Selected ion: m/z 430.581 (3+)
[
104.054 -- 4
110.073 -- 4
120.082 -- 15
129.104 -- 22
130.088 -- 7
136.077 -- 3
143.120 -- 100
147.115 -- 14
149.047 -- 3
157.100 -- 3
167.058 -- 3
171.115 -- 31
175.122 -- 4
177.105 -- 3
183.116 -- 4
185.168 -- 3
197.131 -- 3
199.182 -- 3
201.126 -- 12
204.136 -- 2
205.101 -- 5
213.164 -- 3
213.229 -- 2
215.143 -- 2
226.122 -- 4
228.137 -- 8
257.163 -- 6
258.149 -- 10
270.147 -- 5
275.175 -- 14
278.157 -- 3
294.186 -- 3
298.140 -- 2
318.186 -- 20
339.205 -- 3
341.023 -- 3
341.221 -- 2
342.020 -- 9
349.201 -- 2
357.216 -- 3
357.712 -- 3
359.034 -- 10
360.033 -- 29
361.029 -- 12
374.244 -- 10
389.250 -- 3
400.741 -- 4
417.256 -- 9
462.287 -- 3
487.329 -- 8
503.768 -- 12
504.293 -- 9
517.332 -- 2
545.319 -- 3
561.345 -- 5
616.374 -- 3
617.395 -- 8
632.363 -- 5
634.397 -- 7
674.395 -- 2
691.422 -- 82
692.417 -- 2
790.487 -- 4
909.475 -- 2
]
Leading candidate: GIIPEEYVLTR, 65%
Annotation:
- 143.120: a2
- 171.115: b2
- 503.768: y8++
- 175.122: y1
- 389.250: y3
- 136.077: imm Y
- 909.475: y7

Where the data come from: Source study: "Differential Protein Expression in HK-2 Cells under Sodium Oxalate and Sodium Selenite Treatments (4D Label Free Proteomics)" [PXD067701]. Sample source (organism): Homo sapiens. Conditions of this sample: strain: HK-2; material: cells; treatment: sodium oxalate. Digested with trypsin. Spectra were recorded on Q Exactive using HCD fragmentation.